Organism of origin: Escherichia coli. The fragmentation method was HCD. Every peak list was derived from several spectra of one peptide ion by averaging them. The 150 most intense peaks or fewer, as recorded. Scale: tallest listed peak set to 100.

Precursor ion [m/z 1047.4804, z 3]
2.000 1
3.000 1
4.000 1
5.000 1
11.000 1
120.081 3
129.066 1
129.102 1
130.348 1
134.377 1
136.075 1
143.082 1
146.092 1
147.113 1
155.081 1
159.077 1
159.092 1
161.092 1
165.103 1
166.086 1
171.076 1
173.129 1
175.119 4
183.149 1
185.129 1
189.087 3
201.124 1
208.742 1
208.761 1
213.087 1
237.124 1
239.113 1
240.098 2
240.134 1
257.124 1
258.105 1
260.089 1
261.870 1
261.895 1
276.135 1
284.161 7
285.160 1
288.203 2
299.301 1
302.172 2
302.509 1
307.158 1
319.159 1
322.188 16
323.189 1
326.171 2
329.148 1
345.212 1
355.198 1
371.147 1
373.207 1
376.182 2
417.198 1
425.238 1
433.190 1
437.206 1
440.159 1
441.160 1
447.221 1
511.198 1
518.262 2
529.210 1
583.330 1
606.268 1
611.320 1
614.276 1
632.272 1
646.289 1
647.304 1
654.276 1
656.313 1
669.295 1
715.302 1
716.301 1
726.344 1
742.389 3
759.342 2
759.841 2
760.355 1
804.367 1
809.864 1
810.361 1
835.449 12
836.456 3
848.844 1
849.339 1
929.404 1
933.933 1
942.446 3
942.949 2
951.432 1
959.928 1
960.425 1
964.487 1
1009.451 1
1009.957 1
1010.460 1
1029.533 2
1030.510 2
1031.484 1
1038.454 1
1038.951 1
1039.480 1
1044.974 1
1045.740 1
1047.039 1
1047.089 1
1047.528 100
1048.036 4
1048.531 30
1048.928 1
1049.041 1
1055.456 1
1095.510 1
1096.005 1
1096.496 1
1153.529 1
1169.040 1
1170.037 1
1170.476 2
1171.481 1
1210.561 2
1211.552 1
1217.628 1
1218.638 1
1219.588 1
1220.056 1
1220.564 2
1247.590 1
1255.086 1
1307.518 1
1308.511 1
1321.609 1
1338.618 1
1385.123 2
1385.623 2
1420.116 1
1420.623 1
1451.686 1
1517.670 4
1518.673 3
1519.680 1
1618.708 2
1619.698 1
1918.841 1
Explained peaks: 147.113 is y1 +K; 319.159 is y3 +GD; 376.182 is y4 +G; 447.221 is y5 +A; 518.262 is y6 +A; 647.304 is y7 +E; 1055.456 is y10 +NMY; 1170.476 is y11 +D; 1307.518 is y12 +H; 654.276 is y12^2; 1517.670 is y14 +PL; 759.342 is y14^2; 1618.708 is y15 +T; 809.864 is y15^2; 1918.841 is y17 +NW; 959.928 is y17^2; 1009.451 is y18^2 +V; 1044.974 is y19^2 +A; 1095.510 is y20^2 +T; 1169.040 is y21^2 +F; 1219.588 is y22^2 +T; 1255.086 is y23^2 +A; 1420.116 is y27^2; 189.087 is b2 +TS; 302.172 is b3 +L; 373.207 is b4 +A; 632.272 is b7 +SGD; 804.367 is b9 +AT; 951.432 is b10 +F; 1247.590 is b23^2; 129.102 is y1-18; 1038.454 is y10-17; 1210.561 is y22-18^2; 171.076 is b2-18; 284.161 is b3-18; 355.198 is b4-18; 614.276 is b7-18; 1338.618 is b25-18^2; 161.092 is a2; 345.212 is a4; 257.124 is internal AAGG; 260.089 is internal SGD; 285.160 is internal AVN; 329.148 is internal EAAG; 120.081 is imm(F); 136.075 is imm(Y); 159.092 is imm(W); 759.841 is y14^2+i; 760.355 is y14^2+2i; 810.361 is y15^2+i; 960.425 is y17^2+i; 1009.957 is y18^2+i; 1010.460 is y18^2+2i; 1096.005 is y20^2+i; 1096.496 is y20^2+2i; 1171.481 is y11+i; 1308.511 is y12+i; 1420.623 is y27^2+i; 1518.673 is y14+i; 1519.680 is y14+2i; 1619.698 is y15+i
Candidates:
1) TSLASGDATFTAVNWTPLHDNMYEAAGGDK	99%
Elemental formula: C136H202N36O48S | Intensity explained: 25% | Bond coverage: 21 of 29 | Protein match: Glycine betaine/proline betaine-binding periplasmic protein (proX, P0AFM2) | Location: 72-101 | Protein's organism: Escherichia coli | Order not fixed by the main ion series: T1-S2, S5-D7, N14-W15, P17-L18, N21-Y23, G28-D29